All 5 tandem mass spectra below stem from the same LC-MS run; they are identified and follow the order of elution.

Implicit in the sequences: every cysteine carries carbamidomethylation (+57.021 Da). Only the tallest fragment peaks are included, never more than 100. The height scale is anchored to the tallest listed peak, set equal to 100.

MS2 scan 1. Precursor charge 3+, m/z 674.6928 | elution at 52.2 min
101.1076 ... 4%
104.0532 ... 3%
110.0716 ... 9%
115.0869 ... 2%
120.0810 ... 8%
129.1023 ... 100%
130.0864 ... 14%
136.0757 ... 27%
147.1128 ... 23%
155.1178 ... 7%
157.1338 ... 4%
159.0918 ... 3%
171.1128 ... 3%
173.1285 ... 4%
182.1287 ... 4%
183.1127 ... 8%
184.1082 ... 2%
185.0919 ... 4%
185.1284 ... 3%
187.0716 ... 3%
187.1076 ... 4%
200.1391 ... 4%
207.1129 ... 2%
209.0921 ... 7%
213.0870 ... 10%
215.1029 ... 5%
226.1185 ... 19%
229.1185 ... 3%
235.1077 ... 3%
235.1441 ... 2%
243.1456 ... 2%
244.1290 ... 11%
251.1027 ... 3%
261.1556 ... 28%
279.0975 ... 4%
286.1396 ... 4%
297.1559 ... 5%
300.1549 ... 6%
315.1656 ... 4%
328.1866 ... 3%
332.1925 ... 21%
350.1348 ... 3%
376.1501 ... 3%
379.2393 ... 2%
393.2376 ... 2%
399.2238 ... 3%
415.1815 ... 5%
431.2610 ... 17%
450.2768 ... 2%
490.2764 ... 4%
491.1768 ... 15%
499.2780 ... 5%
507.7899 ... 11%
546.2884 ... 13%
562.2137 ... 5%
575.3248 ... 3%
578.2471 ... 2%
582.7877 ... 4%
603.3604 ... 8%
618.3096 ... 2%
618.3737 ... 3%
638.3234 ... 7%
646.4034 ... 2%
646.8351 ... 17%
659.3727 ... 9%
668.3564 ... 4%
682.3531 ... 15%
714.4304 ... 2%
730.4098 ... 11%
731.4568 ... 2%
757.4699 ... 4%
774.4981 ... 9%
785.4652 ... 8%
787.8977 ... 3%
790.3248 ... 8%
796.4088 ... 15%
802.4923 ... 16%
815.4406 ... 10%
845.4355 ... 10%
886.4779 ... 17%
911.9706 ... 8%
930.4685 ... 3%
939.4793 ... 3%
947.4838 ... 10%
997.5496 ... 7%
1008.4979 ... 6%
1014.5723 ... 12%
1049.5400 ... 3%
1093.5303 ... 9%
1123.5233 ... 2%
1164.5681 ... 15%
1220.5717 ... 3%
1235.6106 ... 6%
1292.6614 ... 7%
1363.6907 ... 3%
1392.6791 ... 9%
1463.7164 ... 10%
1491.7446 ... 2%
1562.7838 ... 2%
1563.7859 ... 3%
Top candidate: KAYVRLAPDYDALDVANK
Conf.: almost certain
Intensity explained: 74%
Protein: Large ribosomal subunit protein uL23 (Rpl23a, P62751)
Residues whose order the peaks leave open: Y3-R5
Annotation: a1 = 101.1076, y1-18 = 129.1023, y1-17 = 130.0864, immonium Y = 136.0757, y1 = 147.1128, int. LA-28 = 157.1338, int. VA = 171.1128, b2-18 = 182.1287, b2-17 = 183.1127, int. PD-28 = 185.0919, int. LA = 185.1284, int. DA = 187.0716, int. DV-28 = 187.1076, b2 = 200.1391, int. AY-28 = 207.1129, int. PD = 213.0870, int. DV = 215.1029, int. LD = 229.1185, int. AY = 235.1077, y2-18 = 243.1456, y2-17 = 244.1290, int. DY-28 = 251.1027, y2 = 261.1556, int. DY = 279.0975, int. DVA = 286.1396, int. DAL = 300.1549, y3-17 = 315.1656, int. LDV = 328.1866, y3 = 332.1925, int. YDA = 350.1348, int. PDY = 376.1501, b7-17^2 = 393.2376, int. ALDV = 399.2238, int. DALD = 415.1815, y4 = 431.2610, b8^2 = 450.2768, int. AYVR = 490.2764, int. PDYD = 491.1768, b9-17^2 = 499.2780, b9^2 = 507.7899, y5 = 546.2884, int. PDYDA = 562.2137, b5 = 618.3737, b11-17^2 = 638.3234, b11^2 = 646.8351, y6 = 659.3727, b12^2 = 682.3531, b6-17 = 714.4304, y7 = 730.4098, b6 = 731.4568, a7 = 774.4981, b7-17 = 785.4652, b14-17^2 = 787.8977, b14^2 = 796.4088, b7 = 802.4923, y8 = 845.4355, y16^2 = 911.9706, y17^2 = 947.4838, b9-17 = 997.5496, y9 = 1008.4979, b9 = 1014.5723, y10 = 1123.5233, y11 = 1220.5717, b11 = 1292.6614, b12 = 1363.6907

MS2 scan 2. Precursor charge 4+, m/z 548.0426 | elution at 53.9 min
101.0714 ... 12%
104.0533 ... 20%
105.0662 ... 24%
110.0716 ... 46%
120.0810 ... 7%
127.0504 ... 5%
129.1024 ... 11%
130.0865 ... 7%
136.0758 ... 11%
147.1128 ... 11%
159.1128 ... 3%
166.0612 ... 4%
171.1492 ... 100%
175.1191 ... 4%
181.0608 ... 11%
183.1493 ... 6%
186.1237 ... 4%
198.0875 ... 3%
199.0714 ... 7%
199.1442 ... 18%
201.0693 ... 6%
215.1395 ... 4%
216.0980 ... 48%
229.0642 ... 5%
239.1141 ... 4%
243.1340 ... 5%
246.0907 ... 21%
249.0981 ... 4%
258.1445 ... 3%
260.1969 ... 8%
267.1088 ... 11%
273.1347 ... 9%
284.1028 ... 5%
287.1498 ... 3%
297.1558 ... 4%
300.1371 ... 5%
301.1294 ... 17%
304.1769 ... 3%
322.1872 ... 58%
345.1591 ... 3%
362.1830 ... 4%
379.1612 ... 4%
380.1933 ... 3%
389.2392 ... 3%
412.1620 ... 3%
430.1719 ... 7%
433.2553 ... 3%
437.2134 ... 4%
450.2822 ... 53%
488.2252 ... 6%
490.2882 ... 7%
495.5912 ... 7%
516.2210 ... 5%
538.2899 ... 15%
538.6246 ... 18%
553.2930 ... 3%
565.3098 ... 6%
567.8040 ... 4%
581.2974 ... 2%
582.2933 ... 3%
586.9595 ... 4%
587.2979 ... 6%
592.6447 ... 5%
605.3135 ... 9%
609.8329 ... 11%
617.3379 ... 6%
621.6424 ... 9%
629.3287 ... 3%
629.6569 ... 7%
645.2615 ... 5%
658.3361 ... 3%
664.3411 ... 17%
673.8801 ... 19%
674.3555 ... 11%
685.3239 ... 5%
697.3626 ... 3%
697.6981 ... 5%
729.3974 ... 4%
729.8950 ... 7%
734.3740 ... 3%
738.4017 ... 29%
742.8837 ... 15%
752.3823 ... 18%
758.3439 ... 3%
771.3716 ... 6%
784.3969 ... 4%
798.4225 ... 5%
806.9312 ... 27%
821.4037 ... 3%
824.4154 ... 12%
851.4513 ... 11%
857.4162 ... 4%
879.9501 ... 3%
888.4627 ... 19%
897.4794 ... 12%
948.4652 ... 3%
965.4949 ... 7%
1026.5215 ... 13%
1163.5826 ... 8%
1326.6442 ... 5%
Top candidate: VVSQYHELVVQARDDFRK
Conf.: almost certain
Intensity explained: 58%
Protein: MICOS complex subunit Mic60 (Immt, Q8CAQ8)
Residues whose order the peaks leave open: S3-Q4, V10-D14
Annotation: immonium Q = 101.0714, immonium H = 110.0716, immonium F = 120.0810, y1-18 = 129.1024, y1-17 = 130.0865, immonium Y = 136.0758, y1 = 147.1128, a2 = 171.1492, int. SQ-18 = 198.0875, b2 = 199.1442, int. EL-28 = 215.1395, int. SQ = 216.0980, int. HE-28 = 239.1141, int. EL = 243.1340, int. HE-18 = 249.0981, int. HE = 267.1088, int. YH-28 = 273.1347, int. YH = 301.1294, int. FR = 304.1769, int. HEL-18 = 362.1830, int. SQY = 379.1612, int. HEL = 380.1933, int. YHE-18 = 412.1620, int. YHE = 430.1719, y3-17 = 433.2553, y3 = 450.2822, int. SQYH = 516.2210, y13^3 = 538.2899, y13^3 iso1 = 538.6246, y4 = 565.3098, y9^2 = 567.8040, y14^3 = 592.6447, y10^2 = 617.3379, b16^3 = 629.6569, y16^3 = 664.3411, y11^2 = 673.8801, y17^3 = 697.3626, y17^3 iso1 = 697.6981, y12-18^2 = 729.3974, y12-17^2 = 729.8950, y12^2 = 738.4017, y13-17^2 = 798.4225, y13^2 = 806.9312, y14-17^2 = 879.9501, y14^2 = 888.4627

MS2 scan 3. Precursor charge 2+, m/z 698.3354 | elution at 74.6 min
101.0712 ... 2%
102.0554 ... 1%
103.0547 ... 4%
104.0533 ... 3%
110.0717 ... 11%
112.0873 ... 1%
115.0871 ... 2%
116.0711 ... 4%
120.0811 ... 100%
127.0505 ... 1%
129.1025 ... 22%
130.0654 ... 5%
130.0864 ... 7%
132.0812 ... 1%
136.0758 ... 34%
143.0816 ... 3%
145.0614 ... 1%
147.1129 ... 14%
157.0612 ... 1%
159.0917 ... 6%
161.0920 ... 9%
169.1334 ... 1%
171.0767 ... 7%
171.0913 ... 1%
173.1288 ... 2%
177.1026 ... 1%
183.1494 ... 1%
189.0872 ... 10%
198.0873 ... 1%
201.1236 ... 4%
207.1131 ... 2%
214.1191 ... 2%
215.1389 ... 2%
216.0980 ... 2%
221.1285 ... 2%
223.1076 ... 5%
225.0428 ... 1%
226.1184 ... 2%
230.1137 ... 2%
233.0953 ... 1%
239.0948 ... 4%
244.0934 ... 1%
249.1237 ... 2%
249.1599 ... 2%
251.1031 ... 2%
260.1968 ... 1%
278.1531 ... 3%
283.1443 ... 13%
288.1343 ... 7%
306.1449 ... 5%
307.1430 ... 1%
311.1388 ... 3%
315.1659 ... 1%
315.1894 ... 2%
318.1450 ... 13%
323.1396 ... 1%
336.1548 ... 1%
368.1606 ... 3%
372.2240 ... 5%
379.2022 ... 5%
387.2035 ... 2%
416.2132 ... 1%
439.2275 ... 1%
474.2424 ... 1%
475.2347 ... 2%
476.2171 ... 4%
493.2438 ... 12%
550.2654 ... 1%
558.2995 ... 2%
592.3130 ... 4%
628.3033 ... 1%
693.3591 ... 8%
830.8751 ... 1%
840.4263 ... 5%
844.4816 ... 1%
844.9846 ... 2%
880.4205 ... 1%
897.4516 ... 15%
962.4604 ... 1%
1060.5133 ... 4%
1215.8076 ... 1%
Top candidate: TSFYGFTVNTMK
Conf.: almost certain
Intensity explained: 77%
Protein: Alpha-N-acetylgalactosaminide alpha-2,6-sialyltransferase 2 (St6galnac2, P70277)
Residues whose order the peaks leave open: T1-S2
Annotation: immonium M = 104.0533, immonium F = 120.0811, y1-18 = 129.1025, y1-17 = 130.0864, immonium Y = 136.0758, y1 = 147.1129, a2 = 161.0920, b2-18 = 171.0767, int. TV-28 = 173.1288, b2 = 189.0872, int. NT-18 = 198.0873, int. TV = 201.1236, int. VN = 214.1191, int. NT = 216.0980, int. FT-28 = 221.1285, int. TM = 233.0953, int. FT = 249.1237, y2 = 278.1531, int. FY-28 = 283.1443, int. GFT-18 = 288.1343, int. GFT = 306.1449, int. FY = 311.1388, int. TVN = 315.1659, b3-18 = 318.1450, b3 = 336.1548, int. FYG = 368.1606, y3 = 379.2022, int. TVNT = 416.2132, y4-18 = 475.2347, y4-17 = 476.2171, y4 = 493.2438, y5 = 592.3130, y6 = 693.3591, y7 = 840.4263, y8-17 = 880.4205, y8 = 897.4516, y9 = 1060.5133

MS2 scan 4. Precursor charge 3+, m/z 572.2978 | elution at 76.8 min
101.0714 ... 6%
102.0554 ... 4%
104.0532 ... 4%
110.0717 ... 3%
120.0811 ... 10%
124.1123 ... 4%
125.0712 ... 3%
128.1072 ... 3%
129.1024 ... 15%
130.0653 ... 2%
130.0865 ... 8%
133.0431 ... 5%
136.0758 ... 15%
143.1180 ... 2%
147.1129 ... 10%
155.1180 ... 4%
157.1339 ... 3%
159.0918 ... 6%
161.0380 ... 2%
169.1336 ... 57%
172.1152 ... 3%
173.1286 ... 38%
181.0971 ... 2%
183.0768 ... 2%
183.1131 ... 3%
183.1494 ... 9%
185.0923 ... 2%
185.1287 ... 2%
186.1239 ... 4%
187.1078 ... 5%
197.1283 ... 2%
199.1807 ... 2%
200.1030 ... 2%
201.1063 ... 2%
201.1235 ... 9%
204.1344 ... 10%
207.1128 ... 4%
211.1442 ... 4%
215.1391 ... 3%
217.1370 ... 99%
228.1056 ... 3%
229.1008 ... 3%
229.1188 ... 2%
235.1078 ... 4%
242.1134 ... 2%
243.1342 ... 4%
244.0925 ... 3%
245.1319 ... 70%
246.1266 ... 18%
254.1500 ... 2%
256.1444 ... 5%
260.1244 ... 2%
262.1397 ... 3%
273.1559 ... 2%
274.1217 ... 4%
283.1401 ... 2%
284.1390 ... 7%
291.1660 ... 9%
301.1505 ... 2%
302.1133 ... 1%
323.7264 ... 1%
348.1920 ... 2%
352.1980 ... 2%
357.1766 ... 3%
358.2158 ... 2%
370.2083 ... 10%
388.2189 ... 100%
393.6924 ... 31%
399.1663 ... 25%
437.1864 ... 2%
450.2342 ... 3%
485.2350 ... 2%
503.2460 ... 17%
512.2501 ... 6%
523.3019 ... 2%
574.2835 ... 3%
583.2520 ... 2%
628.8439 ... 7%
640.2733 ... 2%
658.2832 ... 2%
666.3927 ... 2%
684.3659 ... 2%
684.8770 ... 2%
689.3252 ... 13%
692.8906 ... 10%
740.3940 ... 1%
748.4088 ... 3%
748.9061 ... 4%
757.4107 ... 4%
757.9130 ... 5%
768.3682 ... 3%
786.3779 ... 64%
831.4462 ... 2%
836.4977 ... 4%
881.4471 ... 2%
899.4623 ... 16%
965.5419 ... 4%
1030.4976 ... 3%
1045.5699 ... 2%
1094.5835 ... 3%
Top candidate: CLYALEEGIVRYTK
Conf.: highly likely
Intensity explained: 11%
Protein: Large ribosomal subunit protein bL27m (Mrpl27, Q99N92)
Residues whose order the peaks leave open: C1-L2, A4-L5, G8-I9, V10-T13
Annotation: immonium E = 102.0554, y1-18 = 129.1024, y1-17 = 130.0865, a1 = 133.0431, immonium Y = 136.0758, y1 = 147.1129, a2 = 246.1266, b2 = 274.1217, b3 = 437.1864, y5 = 666.3927, y7 = 836.4977, y8 = 965.5419, y9 = 1094.5835

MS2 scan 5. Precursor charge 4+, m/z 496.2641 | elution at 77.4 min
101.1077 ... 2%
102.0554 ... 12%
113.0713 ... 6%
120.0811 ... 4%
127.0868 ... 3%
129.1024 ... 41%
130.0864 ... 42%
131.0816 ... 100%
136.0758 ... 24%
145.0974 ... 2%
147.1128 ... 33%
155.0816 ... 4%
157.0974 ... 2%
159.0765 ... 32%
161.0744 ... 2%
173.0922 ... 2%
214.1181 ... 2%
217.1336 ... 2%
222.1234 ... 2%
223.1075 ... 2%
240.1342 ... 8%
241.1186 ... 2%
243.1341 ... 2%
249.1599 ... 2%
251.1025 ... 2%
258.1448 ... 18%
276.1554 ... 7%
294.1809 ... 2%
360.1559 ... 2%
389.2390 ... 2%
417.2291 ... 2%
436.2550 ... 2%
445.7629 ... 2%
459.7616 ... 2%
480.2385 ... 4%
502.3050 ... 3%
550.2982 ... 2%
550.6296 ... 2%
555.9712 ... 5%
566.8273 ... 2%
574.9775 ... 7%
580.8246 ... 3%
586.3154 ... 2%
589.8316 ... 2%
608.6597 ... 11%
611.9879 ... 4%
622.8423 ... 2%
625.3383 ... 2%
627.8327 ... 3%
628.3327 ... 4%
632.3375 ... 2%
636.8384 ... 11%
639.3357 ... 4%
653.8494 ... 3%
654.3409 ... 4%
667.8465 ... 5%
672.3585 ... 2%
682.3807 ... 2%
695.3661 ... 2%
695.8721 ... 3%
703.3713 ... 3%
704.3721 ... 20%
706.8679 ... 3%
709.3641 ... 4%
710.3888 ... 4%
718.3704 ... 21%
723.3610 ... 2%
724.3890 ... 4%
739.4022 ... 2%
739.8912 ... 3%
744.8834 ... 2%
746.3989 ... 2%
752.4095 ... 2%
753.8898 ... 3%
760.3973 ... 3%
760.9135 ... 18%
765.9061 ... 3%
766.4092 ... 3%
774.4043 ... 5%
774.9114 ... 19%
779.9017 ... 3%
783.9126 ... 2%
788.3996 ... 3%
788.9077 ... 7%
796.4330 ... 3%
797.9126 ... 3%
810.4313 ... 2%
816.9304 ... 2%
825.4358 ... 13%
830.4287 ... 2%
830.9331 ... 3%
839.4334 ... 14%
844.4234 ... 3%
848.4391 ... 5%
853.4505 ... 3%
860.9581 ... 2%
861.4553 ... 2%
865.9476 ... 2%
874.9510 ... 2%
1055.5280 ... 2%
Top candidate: SATGPFDRERLLSYLEK
Conf.: almost certain
Intensity explained: 57%
Protein: Tropomodulin-3 (Tmod3, Q9JHJ0)
Residues whose order the peaks leave open: P5-D7, R8-L12, S13-Y14
Annotation: immonium K = 101.1077, immonium E = 102.0554, immonium F = 120.0811, int. GP-28 = 127.0868, y1-18 = 129.1024, y1-17 = 130.0864, a2 = 131.0816, immonium Y = 136.0758, int. AT-28 = 145.0974, y1 = 147.1128, int. GP = 155.0816, b2 = 159.0765, int. AT = 173.0922, int. SY-28 = 223.1075, int. LE = 243.1341, int. SY = 251.1025, y2-18 = 258.1448, y2 = 276.1554, int. PFD = 360.1559, y3 = 389.2390, y10^3 = 436.2550, y8-18^2 = 502.3050, y13^3 = 555.9712, y9-18^2 = 566.8273, y14^3 = 574.9775, y15^3 = 608.6597, y16^3 = 632.3375, y5 = 639.3357, b12^2 = 672.3585, b13-18^2 = 706.8679, b14-18^2 = 788.3996, y14-17^2 = 853.4505

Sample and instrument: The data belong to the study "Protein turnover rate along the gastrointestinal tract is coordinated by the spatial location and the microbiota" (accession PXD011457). Taxonomy: Mus musculus. The sample was digested using trypsin. Fragmentation by HCD.